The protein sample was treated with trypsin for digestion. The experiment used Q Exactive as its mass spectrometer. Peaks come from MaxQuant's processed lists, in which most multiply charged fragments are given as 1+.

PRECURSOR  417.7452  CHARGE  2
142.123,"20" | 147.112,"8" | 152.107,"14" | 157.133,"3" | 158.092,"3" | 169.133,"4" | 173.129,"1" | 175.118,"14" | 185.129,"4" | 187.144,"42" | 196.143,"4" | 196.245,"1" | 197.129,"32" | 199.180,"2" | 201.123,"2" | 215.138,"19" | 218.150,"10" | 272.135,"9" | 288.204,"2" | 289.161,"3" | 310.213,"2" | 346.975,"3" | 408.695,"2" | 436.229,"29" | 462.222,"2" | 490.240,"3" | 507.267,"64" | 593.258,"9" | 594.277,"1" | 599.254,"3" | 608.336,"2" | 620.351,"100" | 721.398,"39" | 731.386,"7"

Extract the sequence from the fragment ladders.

The precursor at m/z 417.7452, charge 2+, has a neutral mass of 833.476 Da.

y ladder, read from the C-terminal end, beginning with water plus a proton (19.018):
y1 175.118: +156.100 = R
y2 289.161: +114.043 = N
y3 436.229: +147.068 = F
y4 507.267: +71.038 = A
y5 620.351: +113.084 = L/I
y6 721.398: +101.047 = T
Last y -> MH+ (whole peptide): 113.09 = L/I

The match is the peptide LTLAFNR. Its calculated mass is 833.476 Da. The masses do not tell L from I, so that choice is not read from the ladders.

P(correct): 99%
Peaks accounted for: y5 620.35 | y4 507.27 | a2 187.14 | y6 721.40 | b2-H2O 197.13 | y3 436.23 | b2 215.14 | y1 175.12 | y2-NH3 272.14 | int LA 185.13 | y2 289.16 | int LA-CO 157.13 | y4-NH3 490.24 | y1-NH3 158.09 | b3-H2O 310.21